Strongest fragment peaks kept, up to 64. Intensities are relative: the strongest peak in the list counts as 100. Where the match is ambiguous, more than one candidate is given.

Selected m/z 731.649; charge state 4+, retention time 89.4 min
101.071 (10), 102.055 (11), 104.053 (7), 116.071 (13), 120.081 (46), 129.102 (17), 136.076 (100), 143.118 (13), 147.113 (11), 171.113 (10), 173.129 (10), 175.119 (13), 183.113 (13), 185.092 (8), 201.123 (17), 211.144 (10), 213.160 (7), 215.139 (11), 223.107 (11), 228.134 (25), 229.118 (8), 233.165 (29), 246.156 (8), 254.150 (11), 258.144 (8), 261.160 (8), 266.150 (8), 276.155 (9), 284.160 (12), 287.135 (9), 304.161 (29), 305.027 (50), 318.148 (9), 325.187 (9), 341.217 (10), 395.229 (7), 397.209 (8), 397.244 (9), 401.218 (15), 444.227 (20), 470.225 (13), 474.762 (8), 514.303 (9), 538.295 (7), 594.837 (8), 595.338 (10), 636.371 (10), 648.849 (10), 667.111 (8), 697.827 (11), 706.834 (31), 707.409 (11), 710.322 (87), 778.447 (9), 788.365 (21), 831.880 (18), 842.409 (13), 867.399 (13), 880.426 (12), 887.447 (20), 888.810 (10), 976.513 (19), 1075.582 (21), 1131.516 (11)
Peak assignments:
147.113: y1 +K
276.155: y2 +E
887.447: y8
444.227: y8(2+)
1131.516: y10 +DE
228.134: b2 +LN
341.217: b3 +I
129.102: y1-H2O
258.144: y2-H2O
395.229: b4-NH3
707.409: b7-NH3
101.071: imm. Q
102.055: imm. E
120.081: imm. F
Ranking:
1) LNIAQAIFEKPDILLLDEPTNAIDEK	possible
Measured neutral mass: 2922.567 Da

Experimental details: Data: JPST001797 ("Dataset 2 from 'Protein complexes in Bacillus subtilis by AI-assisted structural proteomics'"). Sampled organism(s): Bacillus subtilis subsp. subtilis str. 168. Conditions of this sample: strain: 168; material: cell debris (insoluble fraction); treatment: in-cell crosslinking with DSSO; fraction: SCX 3, SEC 6. The protease here was trypsin. The instrument used was Q Exactive HF.